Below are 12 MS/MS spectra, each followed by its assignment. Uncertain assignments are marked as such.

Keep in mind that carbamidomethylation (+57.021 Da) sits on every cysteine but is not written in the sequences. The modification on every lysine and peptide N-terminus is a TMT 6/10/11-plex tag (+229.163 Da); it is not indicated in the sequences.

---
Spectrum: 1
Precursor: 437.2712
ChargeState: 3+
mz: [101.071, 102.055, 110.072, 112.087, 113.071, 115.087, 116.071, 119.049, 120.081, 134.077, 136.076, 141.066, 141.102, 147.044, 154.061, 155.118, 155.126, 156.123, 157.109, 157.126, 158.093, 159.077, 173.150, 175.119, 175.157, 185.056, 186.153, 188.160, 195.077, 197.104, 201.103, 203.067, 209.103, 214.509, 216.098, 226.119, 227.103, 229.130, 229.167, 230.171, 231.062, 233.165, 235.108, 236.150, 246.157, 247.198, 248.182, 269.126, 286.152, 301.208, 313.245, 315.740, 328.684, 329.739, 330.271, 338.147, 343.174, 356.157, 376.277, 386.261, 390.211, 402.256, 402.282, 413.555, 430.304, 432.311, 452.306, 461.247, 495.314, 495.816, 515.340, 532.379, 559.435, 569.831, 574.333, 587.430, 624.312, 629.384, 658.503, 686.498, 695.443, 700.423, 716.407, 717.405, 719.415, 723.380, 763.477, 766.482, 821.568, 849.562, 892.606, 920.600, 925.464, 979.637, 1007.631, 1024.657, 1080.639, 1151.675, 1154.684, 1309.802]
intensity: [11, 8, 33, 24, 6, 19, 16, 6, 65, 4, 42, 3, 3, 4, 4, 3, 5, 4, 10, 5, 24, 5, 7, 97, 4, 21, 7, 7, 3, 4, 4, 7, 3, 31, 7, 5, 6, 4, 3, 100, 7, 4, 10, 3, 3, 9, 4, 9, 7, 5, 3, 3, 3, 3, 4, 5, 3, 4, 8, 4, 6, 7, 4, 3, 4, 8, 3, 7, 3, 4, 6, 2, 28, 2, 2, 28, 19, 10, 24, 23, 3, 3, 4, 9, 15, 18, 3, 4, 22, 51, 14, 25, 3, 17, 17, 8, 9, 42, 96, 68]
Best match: KVYASQR, 99%
Monoisotopic mass: 1308.7920 Da | Explained intensity: 51%
Peak labels: 175.119 -> y1 | 390.211 -> y3 | 461.247 -> y4 | 624.312 -> y5 | 723.380 -> y6 | 587.430 -> b1 | 686.498 -> b2 | 849.562 -> b3 | 920.600 -> b4 | 1007.631 -> b5 | 157.109 -> y1-H2O | 158.093 -> y1-NH3 | 286.152 -> y2-NH3 | 495.314 -> b5-H2O 2+ | 559.435 -> a1 | 658.503 -> a2 | 821.568 -> a3 | 892.606 -> a4 | 979.637 -> a5 | 1309.802 -> parent | 101.071 -> imm Q | 112.087 -> imm R-NH3 | 136.076 -> imm Y | 230.171 -> intact tag | 495.816 -> b5-H2O 2+ iso1

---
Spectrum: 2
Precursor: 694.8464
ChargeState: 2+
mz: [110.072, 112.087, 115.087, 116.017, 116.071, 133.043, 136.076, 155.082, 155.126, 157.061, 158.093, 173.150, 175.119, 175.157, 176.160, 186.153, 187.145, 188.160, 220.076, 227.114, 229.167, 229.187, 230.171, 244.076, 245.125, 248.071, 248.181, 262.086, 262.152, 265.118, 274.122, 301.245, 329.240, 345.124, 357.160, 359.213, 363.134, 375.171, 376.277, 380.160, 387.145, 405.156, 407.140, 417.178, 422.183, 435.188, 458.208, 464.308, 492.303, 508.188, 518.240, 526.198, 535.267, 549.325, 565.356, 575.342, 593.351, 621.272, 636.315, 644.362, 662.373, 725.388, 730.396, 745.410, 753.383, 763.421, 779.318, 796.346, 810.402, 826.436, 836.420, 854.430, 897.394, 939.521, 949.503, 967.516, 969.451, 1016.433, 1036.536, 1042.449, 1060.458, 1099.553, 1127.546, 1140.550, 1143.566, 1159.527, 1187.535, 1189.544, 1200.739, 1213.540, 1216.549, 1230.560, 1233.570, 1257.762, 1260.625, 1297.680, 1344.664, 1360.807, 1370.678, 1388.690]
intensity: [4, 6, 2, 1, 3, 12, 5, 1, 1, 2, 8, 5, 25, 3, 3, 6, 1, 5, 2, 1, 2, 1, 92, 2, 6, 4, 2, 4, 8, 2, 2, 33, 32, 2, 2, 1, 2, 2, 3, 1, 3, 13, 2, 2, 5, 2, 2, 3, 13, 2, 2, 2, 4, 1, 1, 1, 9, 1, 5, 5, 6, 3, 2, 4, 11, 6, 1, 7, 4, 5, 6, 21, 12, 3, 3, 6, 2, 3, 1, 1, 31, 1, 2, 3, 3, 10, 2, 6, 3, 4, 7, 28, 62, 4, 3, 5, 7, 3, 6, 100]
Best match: VYTCTICSR, 99%
Monoisotopic mass: 1387.6791 Da | Explained intensity: 65%
Peak labels: 175.119 -> y1 | 262.152 -> y2 | 422.183 -> y3 | 535.267 -> y4 | 636.315 -> y5 | 796.346 -> y6 | 897.394 -> y7 | 1060.458 -> y8 | 329.240 -> b1 | 492.303 -> b2 | 593.351 -> b3 | 753.383 -> b4 | 854.430 -> b5 | 967.516 -> b6 | 1127.546 -> b7 | 158.093 -> y1-NH3 | 245.125 -> y2-NH3 | 405.156 -> y3-NH3 | 518.240 -> y4-NH3 | 779.318 -> y6-NH3 | 1042.449 -> y8-H2O | 575.342 -> b3-H2O | 836.420 -> b5-H2O | 949.503 -> b6-H2O | 301.245 -> a1 | 464.308 -> a2 | 565.356 -> a3 | 725.388 -> a4 | 826.436 -> a5 | 939.521 -> a6 | 1099.553 -> a7 | 1388.690 -> parent | 345.124 -> int TCT-H2O | 357.160 -> int CTI-H2O | 363.134 -> int TCT | 375.171 -> int CTI | 526.198 -> int YTCT | 112.087 -> imm R-NH3 | 133.043 -> imm C(cam) | 136.076 -> imm Y | 230.171 -> intact tag

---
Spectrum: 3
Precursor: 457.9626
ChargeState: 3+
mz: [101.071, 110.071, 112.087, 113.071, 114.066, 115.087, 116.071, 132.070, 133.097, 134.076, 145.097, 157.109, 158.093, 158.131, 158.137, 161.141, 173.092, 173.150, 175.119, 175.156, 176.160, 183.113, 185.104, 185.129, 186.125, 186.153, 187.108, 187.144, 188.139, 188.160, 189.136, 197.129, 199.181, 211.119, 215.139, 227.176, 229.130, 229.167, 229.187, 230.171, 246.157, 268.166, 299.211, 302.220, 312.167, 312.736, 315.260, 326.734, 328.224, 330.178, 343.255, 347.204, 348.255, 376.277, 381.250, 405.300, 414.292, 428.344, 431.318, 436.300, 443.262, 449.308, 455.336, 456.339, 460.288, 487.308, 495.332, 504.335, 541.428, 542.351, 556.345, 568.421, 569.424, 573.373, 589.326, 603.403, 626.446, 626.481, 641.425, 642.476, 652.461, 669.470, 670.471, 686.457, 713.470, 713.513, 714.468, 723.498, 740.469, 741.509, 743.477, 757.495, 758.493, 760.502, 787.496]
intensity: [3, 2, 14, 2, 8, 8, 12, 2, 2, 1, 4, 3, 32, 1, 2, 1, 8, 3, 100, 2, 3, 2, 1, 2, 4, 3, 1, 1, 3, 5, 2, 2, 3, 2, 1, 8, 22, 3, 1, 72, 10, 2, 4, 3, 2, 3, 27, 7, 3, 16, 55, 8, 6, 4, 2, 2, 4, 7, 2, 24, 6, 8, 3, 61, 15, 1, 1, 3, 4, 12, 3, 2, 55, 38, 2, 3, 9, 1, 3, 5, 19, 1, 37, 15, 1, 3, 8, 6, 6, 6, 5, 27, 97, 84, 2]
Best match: LAQVQVQK, 90%
Monoisotopic mass: 1370.8651 Da | Explained intensity: 17%
Peak labels: 376.277 -> y1 | 504.335 -> y2 | 603.403 -> y3 | 343.255 -> b1 | 414.292 -> b2 | 542.351 -> b3 | 641.425 -> b4 | 487.308 -> y2-NH3 | 315.260 -> a1 | 101.071 -> imm Q | 230.171 -> intact tag

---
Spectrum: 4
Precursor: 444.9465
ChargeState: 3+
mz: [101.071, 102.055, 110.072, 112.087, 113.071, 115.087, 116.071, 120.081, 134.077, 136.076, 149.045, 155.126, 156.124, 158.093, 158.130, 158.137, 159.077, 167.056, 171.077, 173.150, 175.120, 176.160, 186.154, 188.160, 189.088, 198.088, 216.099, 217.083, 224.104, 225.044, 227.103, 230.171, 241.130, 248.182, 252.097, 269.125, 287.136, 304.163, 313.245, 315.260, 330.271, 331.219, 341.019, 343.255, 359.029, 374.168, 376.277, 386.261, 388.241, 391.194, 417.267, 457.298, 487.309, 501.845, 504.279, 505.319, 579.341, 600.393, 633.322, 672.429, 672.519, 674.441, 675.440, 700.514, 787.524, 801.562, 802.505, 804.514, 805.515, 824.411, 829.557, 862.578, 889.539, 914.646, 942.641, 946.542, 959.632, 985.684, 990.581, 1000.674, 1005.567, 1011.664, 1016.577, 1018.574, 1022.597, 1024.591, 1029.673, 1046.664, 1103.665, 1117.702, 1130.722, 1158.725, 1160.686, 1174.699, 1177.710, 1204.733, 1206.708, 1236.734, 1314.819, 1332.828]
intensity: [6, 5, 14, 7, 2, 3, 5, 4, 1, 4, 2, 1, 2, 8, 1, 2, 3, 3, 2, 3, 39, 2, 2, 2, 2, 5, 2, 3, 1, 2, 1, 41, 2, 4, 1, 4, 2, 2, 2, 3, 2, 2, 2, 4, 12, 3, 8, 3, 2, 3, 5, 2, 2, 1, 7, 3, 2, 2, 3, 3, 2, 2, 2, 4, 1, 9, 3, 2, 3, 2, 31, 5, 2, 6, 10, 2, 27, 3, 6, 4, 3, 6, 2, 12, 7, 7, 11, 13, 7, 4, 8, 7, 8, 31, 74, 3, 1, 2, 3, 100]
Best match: LKEISER, 99%
Monoisotopic mass: 1331.8178 Da | Explained intensity: 47%
Peak labels: 175.120 -> y1 | 304.163 -> y2 | 391.194 -> y3 | 504.279 -> y4 | 633.322 -> y5 | 990.581 -> y6 | 343.255 -> b1 | 700.514 -> b2 | 829.557 -> b3 | 942.641 -> b4 | 1029.673 -> b5 | 1158.725 -> b6 | 158.093 -> y1-NH3 | 287.136 -> y2-NH3 | 374.168 -> y3-NH3 | 1011.664 -> b5-H2O | 315.260 -> a1 | 672.519 -> a2 | 801.562 -> a3 | 914.646 -> a4 | 1130.722 -> a6 | 1332.828 -> parent | 600.393 -> int KEI | 102.055 -> imm E | 112.087 -> imm R-NH3 | 230.171 -> intact tag

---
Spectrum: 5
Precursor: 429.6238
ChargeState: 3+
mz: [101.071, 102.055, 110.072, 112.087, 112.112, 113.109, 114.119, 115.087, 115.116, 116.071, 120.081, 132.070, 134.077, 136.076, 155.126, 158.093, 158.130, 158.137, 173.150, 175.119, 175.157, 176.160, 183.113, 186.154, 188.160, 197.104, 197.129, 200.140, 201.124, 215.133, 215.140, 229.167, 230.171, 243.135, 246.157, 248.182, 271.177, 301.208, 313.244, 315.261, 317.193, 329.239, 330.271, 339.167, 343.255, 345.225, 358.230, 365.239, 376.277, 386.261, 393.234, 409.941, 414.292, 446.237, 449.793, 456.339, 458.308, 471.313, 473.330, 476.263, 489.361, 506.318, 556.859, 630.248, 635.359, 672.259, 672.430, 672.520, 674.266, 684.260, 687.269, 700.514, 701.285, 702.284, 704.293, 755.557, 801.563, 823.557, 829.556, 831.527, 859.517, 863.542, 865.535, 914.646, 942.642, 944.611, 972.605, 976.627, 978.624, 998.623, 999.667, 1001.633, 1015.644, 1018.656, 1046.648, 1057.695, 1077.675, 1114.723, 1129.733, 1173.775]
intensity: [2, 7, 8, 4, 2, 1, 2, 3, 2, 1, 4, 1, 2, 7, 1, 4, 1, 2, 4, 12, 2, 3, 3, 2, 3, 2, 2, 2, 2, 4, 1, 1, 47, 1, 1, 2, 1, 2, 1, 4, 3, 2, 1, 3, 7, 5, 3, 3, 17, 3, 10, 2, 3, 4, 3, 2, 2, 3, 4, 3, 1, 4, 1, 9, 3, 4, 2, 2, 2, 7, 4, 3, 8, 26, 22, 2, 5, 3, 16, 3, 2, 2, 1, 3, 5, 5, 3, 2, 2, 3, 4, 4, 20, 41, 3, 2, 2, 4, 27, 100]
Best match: LEKLGLR, 40%; or LKEIGRI, 5%; or LKELGRL, 5%
Peak labels under the best match: 175.119 -> y1 | 345.225 -> y3 | 458.308 -> y4 | 944.611 -> y6 | 343.255 -> b1 | 829.556 -> b3 | 942.642 -> b4 | 999.667 -> b5 | 158.093 -> y1-NH3 | 271.177 -> y2-NH3 | 315.261 -> a1 | 801.563 -> a3 | 914.646 -> a4 | 102.055 -> imm E | 112.087 -> imm R-NH3 | 230.171 -> intact tag

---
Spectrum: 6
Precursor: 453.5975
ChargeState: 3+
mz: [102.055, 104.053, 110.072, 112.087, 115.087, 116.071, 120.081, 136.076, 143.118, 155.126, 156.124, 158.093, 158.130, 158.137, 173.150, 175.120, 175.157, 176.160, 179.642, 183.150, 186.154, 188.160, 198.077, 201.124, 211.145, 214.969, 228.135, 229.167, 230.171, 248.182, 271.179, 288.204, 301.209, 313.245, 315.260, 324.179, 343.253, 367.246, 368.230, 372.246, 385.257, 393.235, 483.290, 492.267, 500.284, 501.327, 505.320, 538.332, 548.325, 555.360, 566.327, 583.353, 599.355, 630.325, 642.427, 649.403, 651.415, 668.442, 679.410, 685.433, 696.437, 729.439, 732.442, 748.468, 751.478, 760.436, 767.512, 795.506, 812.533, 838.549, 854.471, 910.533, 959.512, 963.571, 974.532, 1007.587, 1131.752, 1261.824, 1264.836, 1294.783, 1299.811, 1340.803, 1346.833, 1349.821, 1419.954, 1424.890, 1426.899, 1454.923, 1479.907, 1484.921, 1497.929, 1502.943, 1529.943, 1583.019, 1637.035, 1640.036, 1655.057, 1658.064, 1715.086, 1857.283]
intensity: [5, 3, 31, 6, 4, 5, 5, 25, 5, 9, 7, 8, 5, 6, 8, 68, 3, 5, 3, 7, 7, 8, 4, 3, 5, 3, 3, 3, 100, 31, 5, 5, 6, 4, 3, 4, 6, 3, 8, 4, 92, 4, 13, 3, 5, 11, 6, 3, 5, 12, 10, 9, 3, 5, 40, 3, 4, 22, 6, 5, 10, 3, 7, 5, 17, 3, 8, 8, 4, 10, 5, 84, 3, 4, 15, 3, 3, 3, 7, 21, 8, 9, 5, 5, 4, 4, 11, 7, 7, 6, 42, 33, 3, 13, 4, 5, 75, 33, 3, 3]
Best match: RGGM(ox)IVDPLR, 99%
Monoisotopic mass: 1357.7703 Da | Explained intensity: 39%
Peak labels: 175.120 -> y1 | 288.204 -> y2 | 385.257 -> y3 | 500.284 -> y4 | 599.355 -> y5 | 324.179 -> b4 2+ | 760.436 -> b5 | 974.532 -> b7 | 158.093 -> y1-NH3 | 271.179 -> y2-NH3 | 367.246 -> y3-H2O | 368.230 -> y3-NH3 | 483.290 -> b3-NH3 | 583.353 -> b4-CH4SO | 630.325 -> b4-NH3 | 696.437 -> b5-CH4SO | 795.506 -> b6-CH4SO | 910.533 -> b7-CH4SO | 1007.587 -> b8-CH4SO | 732.442 -> a5 | 104.053 -> imm M | 112.087 -> imm R-NH3 | 230.171 -> intact tag

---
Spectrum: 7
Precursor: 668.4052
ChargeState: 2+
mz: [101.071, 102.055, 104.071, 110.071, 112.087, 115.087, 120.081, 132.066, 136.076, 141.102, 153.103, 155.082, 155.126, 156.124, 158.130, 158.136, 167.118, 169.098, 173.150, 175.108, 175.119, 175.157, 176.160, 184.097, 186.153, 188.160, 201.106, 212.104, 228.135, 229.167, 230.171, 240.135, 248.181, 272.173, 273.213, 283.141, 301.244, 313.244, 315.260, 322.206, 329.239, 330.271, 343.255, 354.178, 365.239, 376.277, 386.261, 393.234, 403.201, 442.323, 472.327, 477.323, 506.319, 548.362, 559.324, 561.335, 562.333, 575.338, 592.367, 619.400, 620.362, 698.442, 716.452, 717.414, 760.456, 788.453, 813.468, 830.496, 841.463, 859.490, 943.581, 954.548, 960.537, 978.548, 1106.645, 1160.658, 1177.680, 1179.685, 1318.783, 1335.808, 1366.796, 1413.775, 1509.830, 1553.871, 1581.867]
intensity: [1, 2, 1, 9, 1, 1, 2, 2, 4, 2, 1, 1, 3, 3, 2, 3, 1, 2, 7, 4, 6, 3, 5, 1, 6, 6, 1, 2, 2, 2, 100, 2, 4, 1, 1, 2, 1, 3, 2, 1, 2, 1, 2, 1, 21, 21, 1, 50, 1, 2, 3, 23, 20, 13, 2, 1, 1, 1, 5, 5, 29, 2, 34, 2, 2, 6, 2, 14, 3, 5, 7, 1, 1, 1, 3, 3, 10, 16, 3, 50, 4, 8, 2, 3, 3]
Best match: YINPAATK, 99%
Monoisotopic mass: 1334.7964 Da | Explained intensity: 72%
Peak labels: 376.277 -> y1 | 477.323 -> y2 | 548.362 -> y3 | 619.400 -> y4 | 716.452 -> y5 | 830.496 -> y6 | 943.581 -> y7 | 393.234 -> b1 | 506.319 -> b2 | 620.362 -> b3 | 717.414 -> b4 | 788.453 -> b5 | 859.490 -> b6 | 960.537 -> b7 | 698.442 -> y5-H2O | 813.468 -> y6-NH3 | 365.239 -> a1 | 592.367 -> a3 | 760.456 -> a5 | 1335.808 -> parent | 141.102 -> int PA-CO | 169.098 -> int PA | 212.104 -> int NP | 228.135 -> int IN | 240.135 -> int PAA | 283.141 -> int NPA | 354.178 -> int NPAA | 136.076 -> imm Y | 230.171 -> intact tag

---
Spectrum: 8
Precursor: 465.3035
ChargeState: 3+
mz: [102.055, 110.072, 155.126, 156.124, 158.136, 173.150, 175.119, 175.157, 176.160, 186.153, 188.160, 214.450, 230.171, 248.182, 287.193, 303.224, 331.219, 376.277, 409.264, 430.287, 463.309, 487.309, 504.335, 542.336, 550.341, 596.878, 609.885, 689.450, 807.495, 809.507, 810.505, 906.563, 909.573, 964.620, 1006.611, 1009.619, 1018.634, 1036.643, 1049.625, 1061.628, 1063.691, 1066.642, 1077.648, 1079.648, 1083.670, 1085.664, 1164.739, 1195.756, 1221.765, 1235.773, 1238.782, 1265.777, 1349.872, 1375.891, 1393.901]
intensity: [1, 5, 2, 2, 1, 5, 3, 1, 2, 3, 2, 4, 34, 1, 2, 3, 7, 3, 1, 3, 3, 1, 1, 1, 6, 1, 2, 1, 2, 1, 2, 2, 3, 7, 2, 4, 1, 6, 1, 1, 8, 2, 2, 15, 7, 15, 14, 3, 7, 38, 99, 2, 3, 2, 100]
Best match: TVGKSSK, 90%
Monoisotopic mass: 1392.8909 Da | Explained intensity: 39%
Peak labels: 376.277 -> y1 | 463.309 -> y2 | 550.341 -> y3 | 964.620 -> y5 | 1063.691 -> y6 | 331.219 -> b1 | 430.287 -> b2 | 487.309 -> b3 | 1018.634 -> b6 | 303.224 -> a1 | 1393.901 -> parent | 230.171 -> intact tag

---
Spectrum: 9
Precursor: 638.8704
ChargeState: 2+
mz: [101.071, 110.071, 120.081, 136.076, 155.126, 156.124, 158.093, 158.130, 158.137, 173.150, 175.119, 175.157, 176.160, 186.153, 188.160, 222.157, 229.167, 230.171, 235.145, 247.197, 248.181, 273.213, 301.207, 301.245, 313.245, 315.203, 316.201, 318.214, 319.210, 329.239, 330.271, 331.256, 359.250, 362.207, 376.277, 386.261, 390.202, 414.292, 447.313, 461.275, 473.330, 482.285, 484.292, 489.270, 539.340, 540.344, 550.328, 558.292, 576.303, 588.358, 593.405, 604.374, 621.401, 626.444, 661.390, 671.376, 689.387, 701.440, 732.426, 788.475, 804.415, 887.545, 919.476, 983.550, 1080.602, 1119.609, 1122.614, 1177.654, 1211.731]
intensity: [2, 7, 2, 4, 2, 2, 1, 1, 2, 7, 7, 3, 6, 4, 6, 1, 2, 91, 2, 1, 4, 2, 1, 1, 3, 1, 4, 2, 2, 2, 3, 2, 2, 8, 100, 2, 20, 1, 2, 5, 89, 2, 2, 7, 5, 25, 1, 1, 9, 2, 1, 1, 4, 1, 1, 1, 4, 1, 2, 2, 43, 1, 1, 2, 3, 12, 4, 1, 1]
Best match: ISMQDPK, 60%
Peak labels: 376.277 -> y1 | 473.330 -> y2 | 588.358 -> y3 | 689.387 -> b4 | 804.415 -> b5 | 359.250 -> y1-NH3 | 671.376 -> b4-H2O | 661.390 -> a4 | 101.071 -> imm Q | 230.171 -> intact tag

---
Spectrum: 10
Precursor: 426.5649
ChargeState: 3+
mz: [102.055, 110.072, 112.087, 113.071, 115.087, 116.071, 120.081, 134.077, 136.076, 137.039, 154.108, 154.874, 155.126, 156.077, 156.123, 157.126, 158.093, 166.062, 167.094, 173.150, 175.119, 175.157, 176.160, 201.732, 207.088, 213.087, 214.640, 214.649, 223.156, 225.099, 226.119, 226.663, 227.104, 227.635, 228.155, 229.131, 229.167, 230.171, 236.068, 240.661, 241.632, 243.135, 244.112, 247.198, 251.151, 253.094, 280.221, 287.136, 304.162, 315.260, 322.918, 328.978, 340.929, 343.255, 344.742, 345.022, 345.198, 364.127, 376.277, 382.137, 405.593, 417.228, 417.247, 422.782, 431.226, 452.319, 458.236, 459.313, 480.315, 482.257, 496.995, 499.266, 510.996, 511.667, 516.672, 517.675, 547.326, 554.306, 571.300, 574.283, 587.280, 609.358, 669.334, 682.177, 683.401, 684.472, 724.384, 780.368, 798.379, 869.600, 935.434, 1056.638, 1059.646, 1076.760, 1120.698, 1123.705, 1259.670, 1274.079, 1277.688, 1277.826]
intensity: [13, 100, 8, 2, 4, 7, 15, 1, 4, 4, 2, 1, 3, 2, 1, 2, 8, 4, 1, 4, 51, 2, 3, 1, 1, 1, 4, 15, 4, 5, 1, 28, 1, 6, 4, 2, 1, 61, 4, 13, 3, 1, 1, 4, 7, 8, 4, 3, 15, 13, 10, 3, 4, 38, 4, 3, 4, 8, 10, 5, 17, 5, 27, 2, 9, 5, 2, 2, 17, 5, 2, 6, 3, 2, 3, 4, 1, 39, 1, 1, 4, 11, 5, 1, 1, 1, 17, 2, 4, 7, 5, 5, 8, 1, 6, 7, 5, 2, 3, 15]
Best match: LHEDHLER, 99%
Monoisotopic mass: 1276.6727 Da | Explained intensity: 62%
Peak labels: 175.119 -> y1 | 304.162 -> y2 | 417.247 -> y3 | 554.306 -> y4 | 669.334 -> y5 | 798.379 -> y6 | 935.434 -> y7 | 343.255 -> b1 | 480.315 -> b2 | 240.661 -> b2 2+ | 609.358 -> b3 | 724.384 -> b4 | 431.226 -> b5 2+ | 158.093 -> y1-NH3 | 287.136 -> y2-NH3 | 780.368 -> y6-H2O | 315.260 -> a1 | 452.319 -> a2 | 1277.688 -> parent | 223.156 -> int HL-CO | 225.099 -> int DH-CO | 243.135 -> int LE | 251.151 -> int HL | 253.094 -> int DH | 364.127 -> int HED-H2O | 382.137 -> int HED | 102.055 -> imm E | 110.072 -> imm H | 112.087 -> imm R-NH3 | 230.171 -> intact tag

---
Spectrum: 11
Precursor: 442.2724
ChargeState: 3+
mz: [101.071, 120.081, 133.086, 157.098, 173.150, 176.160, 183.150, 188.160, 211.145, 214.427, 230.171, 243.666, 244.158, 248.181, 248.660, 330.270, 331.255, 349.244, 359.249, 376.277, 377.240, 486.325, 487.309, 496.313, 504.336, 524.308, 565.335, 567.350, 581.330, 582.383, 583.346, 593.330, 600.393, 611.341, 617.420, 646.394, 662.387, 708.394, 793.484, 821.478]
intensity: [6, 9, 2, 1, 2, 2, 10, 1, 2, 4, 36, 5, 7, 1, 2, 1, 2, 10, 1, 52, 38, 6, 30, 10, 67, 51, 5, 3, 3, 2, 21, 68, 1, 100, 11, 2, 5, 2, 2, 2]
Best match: FFSPLQK, 99%
Monoisotopic mass: 1323.7957 Da | Explained intensity: 93%
Peak labels: 376.277 -> y1 | 504.336 -> y2 | 617.420 -> y3 | 377.240 -> b1 | 524.308 -> b2 | 611.341 -> b3 | 708.394 -> b4 | 821.478 -> b5 | 359.249 -> y1-NH3 | 486.325 -> y2-H2O | 487.309 -> y2-NH3 | 244.158 -> y2-NH3 2+ | 600.393 -> y3-NH3 | 593.330 -> b3-H2O | 349.244 -> a1 | 496.313 -> a2 | 583.346 -> a3 | 793.484 -> a5 | 183.150 -> int PL-CO | 211.145 -> int PL | 101.071 -> imm Q | 120.081 -> imm F | 230.171 -> intact tag

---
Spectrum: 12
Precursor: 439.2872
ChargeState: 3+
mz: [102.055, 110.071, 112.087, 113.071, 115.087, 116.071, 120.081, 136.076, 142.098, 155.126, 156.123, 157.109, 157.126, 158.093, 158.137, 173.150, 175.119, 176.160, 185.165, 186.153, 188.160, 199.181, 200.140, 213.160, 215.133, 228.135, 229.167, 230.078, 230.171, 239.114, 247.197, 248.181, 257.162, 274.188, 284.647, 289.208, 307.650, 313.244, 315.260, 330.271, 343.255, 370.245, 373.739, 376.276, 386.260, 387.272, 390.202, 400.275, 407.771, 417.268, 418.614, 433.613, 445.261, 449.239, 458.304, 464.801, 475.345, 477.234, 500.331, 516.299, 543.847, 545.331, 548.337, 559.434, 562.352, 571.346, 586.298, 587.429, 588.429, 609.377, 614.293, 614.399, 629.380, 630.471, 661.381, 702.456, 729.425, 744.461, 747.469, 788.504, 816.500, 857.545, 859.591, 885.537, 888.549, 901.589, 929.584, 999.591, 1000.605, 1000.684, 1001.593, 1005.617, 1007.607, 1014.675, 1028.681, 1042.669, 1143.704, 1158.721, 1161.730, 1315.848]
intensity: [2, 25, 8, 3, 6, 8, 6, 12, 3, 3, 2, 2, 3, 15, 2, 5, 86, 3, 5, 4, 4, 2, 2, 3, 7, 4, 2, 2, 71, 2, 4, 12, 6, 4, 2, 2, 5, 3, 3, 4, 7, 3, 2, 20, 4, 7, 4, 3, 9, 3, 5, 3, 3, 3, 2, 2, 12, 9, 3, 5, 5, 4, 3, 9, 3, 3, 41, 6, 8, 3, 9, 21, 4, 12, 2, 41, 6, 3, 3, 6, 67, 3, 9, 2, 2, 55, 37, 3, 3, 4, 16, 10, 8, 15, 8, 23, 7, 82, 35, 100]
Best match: KDNILVR, 99%
Monoisotopic mass: 1314.8389 Da | Explained intensity: 52%
Peak labels: 175.119 -> y1 | 274.188 -> y2 | 387.272 -> y3 | 614.399 -> y5 | 729.425 -> y6 | 587.429 -> b1 | 702.456 -> b2 | 816.500 -> b3 | 929.584 -> b4 | 1042.669 -> b5 | 157.109 -> y1-H2O | 158.093 -> y1-NH3 | 257.162 -> y2-NH3 | 370.245 -> y3-NH3 | 559.434 -> a1 | 788.504 -> a3 | 901.589 -> a4 | 1014.675 -> a5 | 433.613 -> parent-NH3 3+ | 1315.848 -> parent | 112.087 -> imm R-NH3 | 230.171 -> intact tag

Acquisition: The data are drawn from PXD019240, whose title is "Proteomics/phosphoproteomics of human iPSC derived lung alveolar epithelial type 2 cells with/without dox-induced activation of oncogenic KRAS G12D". The analysed material came from Homo sapiens. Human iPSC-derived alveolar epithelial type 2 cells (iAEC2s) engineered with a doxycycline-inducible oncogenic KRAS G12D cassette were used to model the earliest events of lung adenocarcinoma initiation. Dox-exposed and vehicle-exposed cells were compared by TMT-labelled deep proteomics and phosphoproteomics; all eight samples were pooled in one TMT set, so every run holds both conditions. The protein sample was treated with trypsin for digestion. These spectra were measured on Q Exactive HF-X. Peaks come from MaxQuant's processed lists, in which most multiply charged fragments are given as 1+.